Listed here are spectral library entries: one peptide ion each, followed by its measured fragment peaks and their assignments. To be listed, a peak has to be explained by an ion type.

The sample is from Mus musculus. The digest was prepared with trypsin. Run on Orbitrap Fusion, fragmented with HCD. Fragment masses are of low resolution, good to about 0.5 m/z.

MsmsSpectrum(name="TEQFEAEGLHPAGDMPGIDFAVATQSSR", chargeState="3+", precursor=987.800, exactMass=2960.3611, peaks=[(175.11, 427, "y1"), (244.15, 251, "y2-H2O"), (359.24, 333, "b3"), (477.11, 215, "y4"), (578.28, 330, "y5"), (649.39, 554, "y6"), (742.05, 319, "b14^2"), (748.44, 539, "y7"), (819.53, 624, "y8"), (1081.67, 418, "y10"), (1163.88, 1000, "y23^2"), (1194.66, 795, "y11"), (1195.74, 442, "y11 13C"), (1219.66, 444, "y24-H2O^2"), (1228.46, 321, "y24^2"), (1302.28, 562, "y25^2"), (1348.71, 281, "y13")])
Estimated confidence: highly likely